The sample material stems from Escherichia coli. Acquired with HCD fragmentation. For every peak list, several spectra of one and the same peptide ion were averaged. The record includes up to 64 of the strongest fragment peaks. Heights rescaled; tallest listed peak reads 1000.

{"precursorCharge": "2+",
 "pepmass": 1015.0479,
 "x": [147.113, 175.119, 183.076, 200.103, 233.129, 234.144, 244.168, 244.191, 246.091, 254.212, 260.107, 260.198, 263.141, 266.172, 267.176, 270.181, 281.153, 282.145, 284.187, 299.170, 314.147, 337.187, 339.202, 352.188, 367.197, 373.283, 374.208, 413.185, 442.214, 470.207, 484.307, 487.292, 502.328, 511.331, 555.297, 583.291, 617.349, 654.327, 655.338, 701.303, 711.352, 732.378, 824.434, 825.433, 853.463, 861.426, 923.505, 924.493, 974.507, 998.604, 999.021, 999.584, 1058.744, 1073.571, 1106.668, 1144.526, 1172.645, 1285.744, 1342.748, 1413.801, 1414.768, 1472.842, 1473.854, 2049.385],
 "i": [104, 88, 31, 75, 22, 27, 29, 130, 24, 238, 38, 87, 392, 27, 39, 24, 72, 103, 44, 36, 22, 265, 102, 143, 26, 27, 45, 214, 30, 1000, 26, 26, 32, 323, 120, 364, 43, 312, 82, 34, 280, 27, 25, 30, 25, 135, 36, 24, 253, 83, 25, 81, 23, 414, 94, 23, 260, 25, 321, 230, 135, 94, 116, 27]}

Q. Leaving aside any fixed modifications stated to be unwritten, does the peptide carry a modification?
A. Yes, this peptide has oxidation on M4.

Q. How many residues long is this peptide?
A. The peptide is 19 residues long.

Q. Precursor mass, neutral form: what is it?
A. 2028.081 Da. Working: subtract the proton mass 1.00728 from the m/z, then multiply by 2.

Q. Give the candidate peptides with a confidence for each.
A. QVAM[Oxidation]GLAGLVVIEDDEILK, probability 0.98

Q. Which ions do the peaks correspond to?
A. y1+ = 147.113, y2+ = 260.198, int GLV = 270.181, b3-NH3+ = 282.145, b3+ = 299.170, y3+ = 373.283, y4-H2O+ = 484.307, y4+ = 502.328, y5+ = 617.349, y6+ = 732.378, y7+ = 861.426, y8+ = 974.507, y9+ = 1073.571, y10+ = 1172.645, y11+ = 1285.744, y12+ = 1342.748, y13+ = 1413.801

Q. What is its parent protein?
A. Multicopper oxidase CueO (cueO, P36649), residues 151 to 169.

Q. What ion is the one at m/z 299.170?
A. m/z 299.170 is b3+: the first 3 residues (QVA), charge 1+.

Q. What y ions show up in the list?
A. y1, y2, y3, y4, y5, y6, y7, y8, y9, y10, y11, y12 and y13.